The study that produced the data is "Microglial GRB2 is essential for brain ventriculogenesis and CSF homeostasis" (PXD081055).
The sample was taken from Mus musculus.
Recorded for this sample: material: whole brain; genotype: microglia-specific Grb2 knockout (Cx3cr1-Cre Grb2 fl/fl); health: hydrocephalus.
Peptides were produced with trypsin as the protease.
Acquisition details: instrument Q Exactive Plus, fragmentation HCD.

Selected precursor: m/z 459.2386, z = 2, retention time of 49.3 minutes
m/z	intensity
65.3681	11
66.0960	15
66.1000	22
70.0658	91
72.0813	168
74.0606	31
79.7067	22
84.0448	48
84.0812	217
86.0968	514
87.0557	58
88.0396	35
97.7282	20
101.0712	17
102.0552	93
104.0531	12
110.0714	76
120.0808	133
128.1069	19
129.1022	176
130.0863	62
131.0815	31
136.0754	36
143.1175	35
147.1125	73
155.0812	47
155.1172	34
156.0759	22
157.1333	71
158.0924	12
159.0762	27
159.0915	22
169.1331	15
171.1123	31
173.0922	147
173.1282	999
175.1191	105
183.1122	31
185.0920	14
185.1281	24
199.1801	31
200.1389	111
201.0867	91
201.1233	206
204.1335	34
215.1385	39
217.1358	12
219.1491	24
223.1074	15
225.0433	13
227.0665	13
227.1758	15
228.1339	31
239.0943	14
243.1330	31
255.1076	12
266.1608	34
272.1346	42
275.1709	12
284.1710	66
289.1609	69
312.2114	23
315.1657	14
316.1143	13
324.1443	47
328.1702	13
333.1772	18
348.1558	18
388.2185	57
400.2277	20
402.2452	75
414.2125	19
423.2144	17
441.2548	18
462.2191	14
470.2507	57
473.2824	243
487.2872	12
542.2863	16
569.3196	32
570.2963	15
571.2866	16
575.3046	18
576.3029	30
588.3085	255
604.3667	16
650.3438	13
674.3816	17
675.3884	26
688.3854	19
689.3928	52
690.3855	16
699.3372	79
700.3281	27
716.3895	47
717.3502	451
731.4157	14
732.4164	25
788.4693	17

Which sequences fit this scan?
1) SLEDALNR	confident, 99%

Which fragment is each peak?
y1 175.1191, y2 289.1609, y3 402.2452, y4 473.2824, y5 588.3085, y6 717.3502, b2 201.1233, y1-NH3 158.0924, y2-NH3 272.1346, y5-H2O 570.2963, y5-NH3 571.2866, y6-H2O 699.3372, y6-NH3 700.3281, b2-H2O 183.1122, a2 173.1282, internal AL-CO 157.1333, internal AL 185.1281, internal LE-CO 215.1385, internal LE 243.1330, internal EDA 316.1143, immonium E-H2O 84.0448, immonium L/I 86.0968, immonium N 87.0557, immonium D 88.0396, immonium E 102.0552
Probable co-eluting peptide: NIILEEGK/2 at m/z 458.26, with y1 147.1125, y2 204.1335, b2 228.1339, y3 333.1772, y4 462.2191, y5 575.3046, y6 688.3854